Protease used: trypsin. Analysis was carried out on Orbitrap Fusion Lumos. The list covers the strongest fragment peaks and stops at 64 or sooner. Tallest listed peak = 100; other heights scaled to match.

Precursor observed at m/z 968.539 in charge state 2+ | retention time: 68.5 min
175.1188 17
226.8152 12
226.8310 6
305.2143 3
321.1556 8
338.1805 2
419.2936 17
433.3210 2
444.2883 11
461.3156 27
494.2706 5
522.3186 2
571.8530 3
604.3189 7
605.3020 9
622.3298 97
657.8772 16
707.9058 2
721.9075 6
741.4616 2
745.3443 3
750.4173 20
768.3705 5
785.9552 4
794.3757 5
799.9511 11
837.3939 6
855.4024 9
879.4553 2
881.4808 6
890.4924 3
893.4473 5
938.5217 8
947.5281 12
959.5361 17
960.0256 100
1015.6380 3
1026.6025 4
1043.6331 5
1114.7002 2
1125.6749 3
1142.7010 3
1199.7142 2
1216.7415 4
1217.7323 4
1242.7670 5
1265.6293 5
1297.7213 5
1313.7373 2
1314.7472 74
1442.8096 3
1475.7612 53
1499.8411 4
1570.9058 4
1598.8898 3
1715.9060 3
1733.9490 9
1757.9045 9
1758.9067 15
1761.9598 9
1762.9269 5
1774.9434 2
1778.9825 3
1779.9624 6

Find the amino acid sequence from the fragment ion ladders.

The neutral mass calculated from the precursor m/z 968.539 and charge 2+ is 1935.063 Da.

y series, read from the C-terminus, beginning at water plus a proton (19.018):
y1 175.1188: +156.1010 = R
y2 338.1805: +163.0617 = Y
y? 494.2706: +156.0901 = tentatively R, or G + V, order unknown
y? 622.3298: +128.0592 = Q
y? 794.3757: +172.0459 = tentatively D + G, order unknown
y? 893.4473: +99.0716 = V
y? 1265.6293: +372.1820 = residues left unassigned
y? 1475.7612: +210.1319 = tentatively L/I + P, order unknown
Interval from the last y ion to the full peptide (MH+): 460.31 = R with the terminal +304.21

b series (read from the N-terminus; start 1.007, a proton):
b1 461.3156: +460.3083 = R with the terminal +304.21
b? 1043.6331: +582.3175 = residues left unassigned
b? 1142.7010: +99.0679 = V
b? 1199.7142: +57.0132 = G
b? 1314.7472: +115.0330 = D
b? 1442.8096: +128.0624 = Q
b? 1499.8411: +57.0315 = G
b? 1598.8898: +99.0487 = V
b? 1761.9598: +163.0700 = Y
The last b ion falls 156.10 short of MH+ minus water, which corresponds to R

Partial sequence: [+304.2071]-R{210.1319}{372.1820}VGDQGVYR.

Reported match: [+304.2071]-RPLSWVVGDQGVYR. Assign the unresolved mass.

Gap 210.1319 -> PL (210.137)
Gap 372.1820 -> SWV (372.180)
The whole peptide comes to 1935.065 Da, against 1935.063 measured.

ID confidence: secure
Explained peaks: 175.1188 [y_1]; 305.2143 [tag ion]; 321.1556 [y_2-NH3]; 338.1805 [y_2]; 433.3210 [a_1]; 461.3156 [b_1]; 494.2706 [y_4]; 571.8530 [b_7^2]; 605.3020 [y_5-NH3]; 622.3298 [y_5]; 657.8772 [b_9^2]; 721.9075 [b_10^2]; 741.4616 [b_4-NH3]; 750.4173 [b_11^2]; 794.3757 [y_7]; 799.9511 [b_12^2]; 881.4808 [b_13^2]; 893.4473 [y_8]; 959.5361 [p-H2O^2]; 960.0256 [p-NH3^2]; 1015.6380 [a_6]; 1026.6025 [b_6-NH3]; 1043.6331 [b_6]; 1114.7002 [a_7]; 1125.6749 [b_7-NH3]; 1142.7010 [b_7]; 1199.7142 [b_8]; 1265.6293 [y_11]; 1297.7213 [b_9-NH3]; 1314.7472 [b_9]; 1442.8096 [b_10]; 1475.7612 [y_13]; 1499.8411 [b_11]; 1570.9058 [a_12]; 1598.8898 [b_12]; 1761.9598 [b_13]